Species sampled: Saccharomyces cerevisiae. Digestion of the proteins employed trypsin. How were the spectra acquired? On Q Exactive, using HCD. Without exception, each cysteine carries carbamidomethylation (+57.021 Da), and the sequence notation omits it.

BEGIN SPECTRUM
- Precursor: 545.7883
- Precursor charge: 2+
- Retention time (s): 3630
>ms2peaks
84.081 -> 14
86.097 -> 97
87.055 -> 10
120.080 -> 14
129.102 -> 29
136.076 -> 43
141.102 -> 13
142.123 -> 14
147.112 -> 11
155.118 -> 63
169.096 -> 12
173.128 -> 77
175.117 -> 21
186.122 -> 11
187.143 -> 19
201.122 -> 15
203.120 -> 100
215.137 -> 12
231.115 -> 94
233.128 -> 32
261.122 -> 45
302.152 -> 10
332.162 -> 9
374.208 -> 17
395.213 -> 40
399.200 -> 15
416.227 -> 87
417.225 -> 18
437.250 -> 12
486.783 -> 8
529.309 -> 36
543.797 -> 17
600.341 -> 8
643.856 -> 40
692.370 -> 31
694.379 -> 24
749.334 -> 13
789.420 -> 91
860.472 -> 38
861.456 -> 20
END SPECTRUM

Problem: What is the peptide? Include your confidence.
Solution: VMAPYLPGSR, 99%

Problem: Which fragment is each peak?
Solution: a2 (203.12); immonium L/I (86.10); b2 (231.12); y7 (789.42); y4 (416.23); internal PY (261.12); immonium Y (136.08); y7++ (395.21); y8 (860.47); y5 (529.31); internal PY-CO (233.13); y6 (692.37); y1 (175.12); internal PYL (374.21); b4 (399.20); internal AP-CO (141.10); internal AP (169.10); b3 (302.15); internal APY (332.16)

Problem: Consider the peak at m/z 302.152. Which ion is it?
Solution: m/z 302.152 is labelled b3, which refers to the first 3 residues (VMA), charge 1+.

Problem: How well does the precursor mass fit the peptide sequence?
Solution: The calculated m/z equals 545.7893; accordingly, the error equals -1.9 ppm.